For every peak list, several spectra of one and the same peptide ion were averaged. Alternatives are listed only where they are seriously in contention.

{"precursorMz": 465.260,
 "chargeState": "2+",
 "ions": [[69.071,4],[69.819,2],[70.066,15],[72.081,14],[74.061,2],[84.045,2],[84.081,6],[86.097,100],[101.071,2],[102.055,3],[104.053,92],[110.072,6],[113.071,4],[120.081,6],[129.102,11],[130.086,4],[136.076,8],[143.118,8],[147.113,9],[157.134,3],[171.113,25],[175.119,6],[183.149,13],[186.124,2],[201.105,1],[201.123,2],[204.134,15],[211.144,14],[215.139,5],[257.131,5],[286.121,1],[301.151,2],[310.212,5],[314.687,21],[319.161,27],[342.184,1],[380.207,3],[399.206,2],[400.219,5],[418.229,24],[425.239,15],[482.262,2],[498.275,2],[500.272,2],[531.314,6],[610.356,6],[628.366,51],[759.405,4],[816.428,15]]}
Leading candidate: IGMPIVN[+0.9840]GK
ID confidence: 99%
Runners-up: none
Protein match: NAD-dependent dihydropyrimidine dehydrogenase subunit PreA (preA, P25889)
Position in protein: 215-223
Protein's organism: Escherichia coli
Explained peaks:
- 86.097: immonium L/I
- 104.053: immonium M
- 628.366: y6
- 319.161: y3
- 171.113: b2
- 418.229: y4
- 314.687: y6^2
- 425.239: int PIVN[+0.9840]
- 204.134: y2
- 816.428: y8
- 70.066: immonium P
- 72.081: immonium V
- 211.144: int PI
- 183.149: int PI-CO
- 129.102: y1-H2O
- 147.113: y1
- 143.118: a2
- 531.314: y5
- 84.081: immonium K-NH3
- 310.212: int PIV
- 400.219: y4-H2O
- 130.086: y1-NH3
- 759.405: y7
- 380.207: y7^2
- 399.206: b4
- 301.151: y3-H2O
- 482.262: int PIVN[+0.9840]G
- 186.124: y2-H2O
- 286.121: int GMP
- 342.184: int MPI
- 201.105: y4-NH3^2

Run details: The sample comes from Escherichia coli. MS2 fragmentation method: HCD.